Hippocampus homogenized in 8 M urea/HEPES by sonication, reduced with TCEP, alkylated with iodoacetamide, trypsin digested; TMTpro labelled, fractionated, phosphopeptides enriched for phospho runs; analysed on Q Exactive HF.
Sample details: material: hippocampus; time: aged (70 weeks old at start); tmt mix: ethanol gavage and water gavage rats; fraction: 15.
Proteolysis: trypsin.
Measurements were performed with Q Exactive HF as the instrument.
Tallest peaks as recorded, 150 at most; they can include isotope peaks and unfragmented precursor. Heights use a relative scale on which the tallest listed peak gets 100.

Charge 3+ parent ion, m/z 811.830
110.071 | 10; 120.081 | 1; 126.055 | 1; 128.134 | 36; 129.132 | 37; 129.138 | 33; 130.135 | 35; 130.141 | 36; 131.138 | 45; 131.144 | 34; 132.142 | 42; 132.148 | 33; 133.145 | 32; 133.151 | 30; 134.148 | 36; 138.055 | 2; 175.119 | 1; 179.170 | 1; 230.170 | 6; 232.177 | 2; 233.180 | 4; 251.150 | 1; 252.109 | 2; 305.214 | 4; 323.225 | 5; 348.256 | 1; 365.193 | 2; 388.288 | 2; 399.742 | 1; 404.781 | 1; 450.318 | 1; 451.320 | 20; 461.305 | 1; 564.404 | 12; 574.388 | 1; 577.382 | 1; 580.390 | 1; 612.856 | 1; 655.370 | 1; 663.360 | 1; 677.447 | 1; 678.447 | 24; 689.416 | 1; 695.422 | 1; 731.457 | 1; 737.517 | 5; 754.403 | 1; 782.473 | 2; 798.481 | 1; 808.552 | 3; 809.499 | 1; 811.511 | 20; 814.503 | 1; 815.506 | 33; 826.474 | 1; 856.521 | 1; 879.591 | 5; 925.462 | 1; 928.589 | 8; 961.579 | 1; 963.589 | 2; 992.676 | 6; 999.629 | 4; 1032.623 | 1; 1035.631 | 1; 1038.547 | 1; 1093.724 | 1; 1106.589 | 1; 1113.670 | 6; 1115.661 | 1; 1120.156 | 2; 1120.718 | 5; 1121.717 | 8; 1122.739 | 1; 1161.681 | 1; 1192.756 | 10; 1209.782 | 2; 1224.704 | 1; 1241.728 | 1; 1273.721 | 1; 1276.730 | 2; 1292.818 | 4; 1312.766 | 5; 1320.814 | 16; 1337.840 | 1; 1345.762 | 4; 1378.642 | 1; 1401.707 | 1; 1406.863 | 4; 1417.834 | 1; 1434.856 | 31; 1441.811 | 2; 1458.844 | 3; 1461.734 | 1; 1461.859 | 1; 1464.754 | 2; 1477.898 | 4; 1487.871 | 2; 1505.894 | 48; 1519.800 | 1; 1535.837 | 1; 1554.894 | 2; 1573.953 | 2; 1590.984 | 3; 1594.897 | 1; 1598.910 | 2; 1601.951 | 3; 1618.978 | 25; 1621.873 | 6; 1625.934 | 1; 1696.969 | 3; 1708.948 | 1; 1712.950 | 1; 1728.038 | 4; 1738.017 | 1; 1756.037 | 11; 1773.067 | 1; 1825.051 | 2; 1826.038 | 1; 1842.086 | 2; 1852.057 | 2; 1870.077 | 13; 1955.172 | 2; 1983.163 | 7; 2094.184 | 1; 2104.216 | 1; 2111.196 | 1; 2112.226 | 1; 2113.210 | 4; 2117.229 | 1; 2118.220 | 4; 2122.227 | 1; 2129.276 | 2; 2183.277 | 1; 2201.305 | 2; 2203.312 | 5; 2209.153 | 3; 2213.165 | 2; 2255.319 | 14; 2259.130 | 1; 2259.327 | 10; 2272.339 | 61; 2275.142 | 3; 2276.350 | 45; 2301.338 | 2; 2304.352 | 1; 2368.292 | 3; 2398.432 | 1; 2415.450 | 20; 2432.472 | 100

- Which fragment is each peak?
  y1 451.320, y2 564.404, y3 678.447, y4 815.506, y5 928.589, y6 999.629, y7 1113.670, y8 1241.728, y9 1312.766, y10 1441.811, y11 1554.894, y12 1625.934, y13 1696.969, b1 737.517, b2 808.552, b2^2+ 404.781, b3 879.591, b4 992.676, b5 1121.717, b6 1192.756, b7 1320.814, b8 1434.856, b9 1505.894, b10 1618.978, b11 1756.037, b12 1870.077, b13 1983.163, y4-17 798.481, y4-17^2+ 399.742, y8-17 1224.704, y8-17^2+ 612.856, b8-17 1417.834, b9-18 1487.871, b10-17 1601.951, b11-18 1738.017, b12-18 1852.057, a5 1093.724, a7 1292.818, a8 1406.863, a9 1477.898, a10 1590.984, a11 1728.038, a12 1842.086, a13 1955.172, internal-LH 251.150, internal-HN 252.109, internal-LHN 365.193, immonium H 110.071, intact tag 305.214, tag reporter 128.134, tag reporter 129.132, tag reporter 129.138, tag reporter 130.135, tag reporter 130.141, tag reporter 131.138, tag reporter 131.144, tag reporter 132.142, tag reporter 132.148, tag reporter 133.145, tag reporter 133.151, tag reporter 134.148

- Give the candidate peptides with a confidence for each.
  [+304.2071]-K[+304.2071]AALEAQNALHNIK[+304.2071]
Confidence: 99%

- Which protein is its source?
  CUGBP Elav-like family member 2 (Celf2, Q792H5), residues 94 to 107.

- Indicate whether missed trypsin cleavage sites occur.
  missed=1; after K1.

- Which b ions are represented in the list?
  b1, b2, b3, b4, b5, b6, b7, b8, b9, b10, b11, b12 and b13.

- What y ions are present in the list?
  y1, y2, y3, y4, y5, y6, y7, y8, y9, y10, y11, y12 and y13.